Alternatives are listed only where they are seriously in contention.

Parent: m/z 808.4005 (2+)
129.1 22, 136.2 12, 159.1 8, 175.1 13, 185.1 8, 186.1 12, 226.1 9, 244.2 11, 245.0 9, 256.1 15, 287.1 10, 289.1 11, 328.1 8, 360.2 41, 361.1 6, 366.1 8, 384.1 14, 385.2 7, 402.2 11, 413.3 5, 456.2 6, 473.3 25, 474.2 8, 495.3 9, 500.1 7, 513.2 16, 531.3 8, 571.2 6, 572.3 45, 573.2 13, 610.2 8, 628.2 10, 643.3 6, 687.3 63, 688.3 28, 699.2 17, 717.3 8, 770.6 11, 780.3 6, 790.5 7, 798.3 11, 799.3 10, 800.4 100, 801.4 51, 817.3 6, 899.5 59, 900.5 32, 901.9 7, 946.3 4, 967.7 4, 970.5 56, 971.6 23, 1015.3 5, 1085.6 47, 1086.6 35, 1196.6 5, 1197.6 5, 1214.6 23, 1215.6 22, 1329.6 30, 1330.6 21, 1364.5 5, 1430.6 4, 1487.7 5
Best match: GAGTDEDAVIDVIANR (almost certain, 99%)
Mods: none; Molecular formula: C66H110N20O27; Monoisotopic mass: 1614.7849 Da; Bond coverage: 15 of 15; Observed mass: 1614.786 Da; Residues whose order the peaks leave open: none
Labelled peaks:
- 129.1: b2
- 175.1: y1
- 186.1: b3
- 287.1: b4
- 289.1: y2
- 360.2: y3
- 361.1: y3+i
- 384.1: b5-H2O
- 402.2: b5
- 456.2: y4-NH3
- 473.3: y4
- 474.2: y4+i
- 513.2: b6-H2O
- 531.3: b6
- 572.3: y5
- 573.2: y5+i
- 628.2: b7-H2O
- 687.3: y6
- 688.3: y6+i
- 699.2: b8-H2O
- 717.3: b8
- 780.3: y15^2
- 798.3: b9-H2O
- 800.4: y7
- 801.4: y7+i
- 899.5: y8
- 900.5: y8+i
- 970.5: y9
- 971.6: y9+i
- 1085.6: y10
- 1086.6: y10+i
- 1196.6: y11-H2O
- 1214.6: y11
- 1329.6: y12
- 1330.6: y12+i
- 1430.6: y13
- 1487.7: y14

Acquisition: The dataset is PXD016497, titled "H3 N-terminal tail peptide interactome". The sample was sourced from Xenopus laevis. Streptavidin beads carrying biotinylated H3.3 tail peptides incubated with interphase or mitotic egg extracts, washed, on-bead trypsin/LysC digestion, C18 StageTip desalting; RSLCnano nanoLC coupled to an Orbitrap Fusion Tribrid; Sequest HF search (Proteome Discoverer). Conditions of this sample: material: egg extract; extract: biotinylated H3.3 N-terminal tail peptide pull-down, streptavidin beads. Protein digestion was performed with trypsin. MS/MS fragmentation: HCD. MS2 resolution: low (0.5 m/z tolerance).